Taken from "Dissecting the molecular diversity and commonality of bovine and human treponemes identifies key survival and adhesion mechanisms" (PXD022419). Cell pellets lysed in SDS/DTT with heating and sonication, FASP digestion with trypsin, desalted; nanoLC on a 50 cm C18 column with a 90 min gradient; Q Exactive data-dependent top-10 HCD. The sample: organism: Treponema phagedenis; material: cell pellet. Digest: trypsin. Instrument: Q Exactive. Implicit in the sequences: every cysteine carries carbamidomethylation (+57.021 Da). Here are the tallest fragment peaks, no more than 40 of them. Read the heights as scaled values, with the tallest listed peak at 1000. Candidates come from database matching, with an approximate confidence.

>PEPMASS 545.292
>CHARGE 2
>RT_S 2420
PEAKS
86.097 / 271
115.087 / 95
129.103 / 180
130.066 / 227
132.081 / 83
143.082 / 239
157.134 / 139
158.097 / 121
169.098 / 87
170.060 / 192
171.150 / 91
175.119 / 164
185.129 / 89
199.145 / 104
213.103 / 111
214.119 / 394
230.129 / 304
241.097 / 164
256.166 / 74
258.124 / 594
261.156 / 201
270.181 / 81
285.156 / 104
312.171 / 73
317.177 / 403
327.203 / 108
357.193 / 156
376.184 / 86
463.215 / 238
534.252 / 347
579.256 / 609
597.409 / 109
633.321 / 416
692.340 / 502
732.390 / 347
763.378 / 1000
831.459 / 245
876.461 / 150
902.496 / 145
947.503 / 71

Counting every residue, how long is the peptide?
It has 11 residues.

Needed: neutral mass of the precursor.
1088.569 Da, calculated as (m/z − 1.00728) × 2.

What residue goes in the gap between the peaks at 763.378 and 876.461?
The gap is 113.083, which matches leucine or isoleucine (L/I), residue mass 113.084.

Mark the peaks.
  175.119 y1 +R
  579.256 y5
  692.340 y6 +I
  763.378 y7 +A
  876.461 y8 +I
  947.503 y9 +A
  143.082 b2 +AA
  214.119 b3 +A
  327.203 b4 +I
  115.087 a2
  256.166 AAI internal
  86.097 L/I immonium

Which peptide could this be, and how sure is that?
#1 AAAIAIGMTDR, probability 95%
Looks chimeric with: WAVVVASDNK [z=2] - b2 258.124, y2 261.156, b3 357.193, y3 376.184, y4 463.215, y5 534.252, y6 633.321, y7 732.390, y8 831.459, y9 902.496